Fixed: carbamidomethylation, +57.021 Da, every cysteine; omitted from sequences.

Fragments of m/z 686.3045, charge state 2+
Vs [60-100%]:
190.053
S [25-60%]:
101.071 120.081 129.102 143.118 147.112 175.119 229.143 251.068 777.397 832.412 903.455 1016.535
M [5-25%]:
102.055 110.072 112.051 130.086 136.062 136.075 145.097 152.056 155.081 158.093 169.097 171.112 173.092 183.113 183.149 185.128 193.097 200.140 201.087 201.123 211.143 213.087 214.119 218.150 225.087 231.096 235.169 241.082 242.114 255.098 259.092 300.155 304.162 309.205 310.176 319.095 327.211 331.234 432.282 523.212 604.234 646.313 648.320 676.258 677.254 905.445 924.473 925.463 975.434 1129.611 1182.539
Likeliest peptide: [Acetyl]-M[Oxidation]EEFSEETLAK 99%
PTMs: acetylation on the N-terminus and oxidation on M1 | Calculated monoisotopic mass: 1370.5912 Da | Precursor mass error: +2.4 ppm | Bond coverage: 8 of 10 | Taxon: Chlorella vulgaris | Measured neutral mass: 1370.594 Da
Annotated peaks:
- b1, 190.053
- immonium F, 120.081
- y1-H2O, 129.102
- y1, 147.112
- y7, 777.397
- y8, 924.473
- y2, 218.150
- immonium E, 102.055
- y1-NH3, 130.086
- y10, 1182.539
- y2-NH3, 201.123
- b2-CH4SO, 255.098
- b2, 319.095
- y4, 432.282
- y2-H2O, 200.140
- y3, 331.234

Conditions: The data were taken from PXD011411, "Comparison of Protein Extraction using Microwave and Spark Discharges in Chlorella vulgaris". The sample comes from Chlorella vulgaris. Experimental condition: material: whole cells; treatment: spark discharge; extract: pellet; time: directly processed. The peptides result from digestion with trypsin. Peptides were fragmented with HCD and the spectra were recorded on Q Exactive.